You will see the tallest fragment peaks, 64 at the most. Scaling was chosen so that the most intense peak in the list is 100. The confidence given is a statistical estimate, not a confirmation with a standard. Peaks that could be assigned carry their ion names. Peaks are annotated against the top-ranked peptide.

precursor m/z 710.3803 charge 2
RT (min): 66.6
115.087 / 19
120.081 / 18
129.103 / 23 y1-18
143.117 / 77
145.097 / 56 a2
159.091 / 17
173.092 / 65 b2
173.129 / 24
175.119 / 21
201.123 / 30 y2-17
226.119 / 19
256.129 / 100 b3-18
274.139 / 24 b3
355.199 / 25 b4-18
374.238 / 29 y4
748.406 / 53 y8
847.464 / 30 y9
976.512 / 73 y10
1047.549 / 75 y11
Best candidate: TATVAEVATAMGVAK (near certain, 99%)
Modifications: none | Molecular formula: C60H106N16O21S | Precursor error: +1.5 ppm | Intensity explained: 75% | Bonds covered: 7 of 14 | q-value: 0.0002 | Residues whose order the peaks leave open: T1-A2, A8-M11, G12-K15

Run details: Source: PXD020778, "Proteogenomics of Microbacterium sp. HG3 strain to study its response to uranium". Sample organism: Microbacterium sp. Recorded for this sample: strain: HG3. The digesting enzyme was trypsin. Instrument used: Q Exactive HF.